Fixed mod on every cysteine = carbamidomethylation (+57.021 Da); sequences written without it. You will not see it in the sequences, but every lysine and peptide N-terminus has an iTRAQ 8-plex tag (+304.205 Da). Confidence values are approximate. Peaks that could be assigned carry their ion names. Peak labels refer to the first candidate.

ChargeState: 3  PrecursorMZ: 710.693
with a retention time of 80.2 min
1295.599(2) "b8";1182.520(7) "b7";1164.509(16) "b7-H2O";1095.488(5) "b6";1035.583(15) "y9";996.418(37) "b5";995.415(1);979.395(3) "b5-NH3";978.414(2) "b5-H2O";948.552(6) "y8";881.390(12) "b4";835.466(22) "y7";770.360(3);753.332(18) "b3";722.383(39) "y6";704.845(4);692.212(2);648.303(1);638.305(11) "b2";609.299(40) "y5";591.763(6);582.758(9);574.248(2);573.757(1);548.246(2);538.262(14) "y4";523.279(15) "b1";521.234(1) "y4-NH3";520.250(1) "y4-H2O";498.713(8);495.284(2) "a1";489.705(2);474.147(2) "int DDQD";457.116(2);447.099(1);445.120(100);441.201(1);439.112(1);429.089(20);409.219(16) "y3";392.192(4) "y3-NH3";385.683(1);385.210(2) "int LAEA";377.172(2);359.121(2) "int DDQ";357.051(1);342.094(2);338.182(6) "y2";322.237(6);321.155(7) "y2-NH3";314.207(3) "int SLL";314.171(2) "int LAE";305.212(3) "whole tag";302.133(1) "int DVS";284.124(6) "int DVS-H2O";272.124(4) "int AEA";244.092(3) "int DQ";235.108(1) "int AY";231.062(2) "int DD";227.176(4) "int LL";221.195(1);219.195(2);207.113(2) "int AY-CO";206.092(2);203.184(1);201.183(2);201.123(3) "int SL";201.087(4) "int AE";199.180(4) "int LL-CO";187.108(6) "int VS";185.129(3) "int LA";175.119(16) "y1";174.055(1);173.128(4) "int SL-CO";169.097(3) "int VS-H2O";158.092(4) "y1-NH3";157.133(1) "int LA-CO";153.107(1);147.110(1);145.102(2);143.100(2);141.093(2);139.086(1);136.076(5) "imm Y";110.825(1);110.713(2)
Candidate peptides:
1) W(diox)DDQDVSLLLAEAYR [90%]
Modified residues: dioxidation on W1 | Elemental formula: C87[13C]7H144N23[15N]O32 | Calculated mass: 2129.0584 Da | Matched intensity: 66% | Cleavages seen: 14 of 14 | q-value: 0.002 | Residues whose order the peaks leave open: none

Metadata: Organism of origin: Rattus rattus. Sample details: material: INS-1E insulinoma cells; strain: INS-1E. Digestion enzyme: trypsin. Measured on LTQ Orbitrap Velos (HCD).